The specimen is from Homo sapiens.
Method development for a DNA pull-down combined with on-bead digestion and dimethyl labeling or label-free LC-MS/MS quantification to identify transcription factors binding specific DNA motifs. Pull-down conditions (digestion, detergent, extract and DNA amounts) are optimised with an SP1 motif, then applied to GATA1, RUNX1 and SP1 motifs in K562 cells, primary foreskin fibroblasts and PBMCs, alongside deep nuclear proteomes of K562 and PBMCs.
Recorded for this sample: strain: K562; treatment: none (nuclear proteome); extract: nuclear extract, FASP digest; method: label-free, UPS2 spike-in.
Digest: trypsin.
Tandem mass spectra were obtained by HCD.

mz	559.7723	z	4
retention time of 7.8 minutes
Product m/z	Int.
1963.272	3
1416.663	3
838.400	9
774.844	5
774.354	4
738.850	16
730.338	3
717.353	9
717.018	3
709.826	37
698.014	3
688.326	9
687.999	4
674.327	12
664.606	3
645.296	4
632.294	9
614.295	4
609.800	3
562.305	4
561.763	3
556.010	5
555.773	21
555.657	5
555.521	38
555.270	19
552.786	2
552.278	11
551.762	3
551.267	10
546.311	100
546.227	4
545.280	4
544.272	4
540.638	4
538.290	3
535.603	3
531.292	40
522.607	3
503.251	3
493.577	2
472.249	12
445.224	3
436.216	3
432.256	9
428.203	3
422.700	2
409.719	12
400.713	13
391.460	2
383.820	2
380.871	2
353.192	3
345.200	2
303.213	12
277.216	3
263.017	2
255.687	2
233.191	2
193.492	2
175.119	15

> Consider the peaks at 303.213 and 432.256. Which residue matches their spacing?
The gap amounts to 129.043; the matching residue is glutamate (E) at residue mass 129.043.

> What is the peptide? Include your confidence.
SGTRTEKEEERDEKEEKR (99%)

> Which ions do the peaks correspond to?
* 555.521 = precursor-NH3++++
* 709.826 = b12++
* 555.773 = precursor-NH3++++ iso1
* 555.270 = precursor-H2O++++
* 738.850 = y11++
* 175.119 = y1
* 400.713 = y6-H2O++
* 303.213 = y2
* 409.719 = y6++
* 674.327 = y10++
* 838.400 = b14++
* 632.294 = b6
* 432.256 = y3
* 774.354 = b13++
* 545.280 = y8++
* 645.296 = b16+++
* 614.295 = b6-H2O
* 544.272 = y4-NH3
* 687.999 = b17+++
* 609.800 = y9++
* 730.338 = y11-NH3++
* 698.014 = y16+++
* 717.018 = y17+++
* 445.224 = b8++
* 535.603 = y12+++
* 436.216 = b8-H2O++
* 503.251 = b5
* 345.200 = y5++

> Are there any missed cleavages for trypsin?
The sequence shows 5: after R4, K7, R11, K14 and K17.

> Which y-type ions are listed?
y1, y2, y3, y5, y6, y8, y9, y10, y11, y12, y16 and y17.

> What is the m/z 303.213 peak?
The signal at m/z 303.213 is annotated y2: the last 2 residues (KR), charge 1+.

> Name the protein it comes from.
DNA (cytosine-5)-methyltransferase 1 (DNMT1, P26358), residues 227 to 244.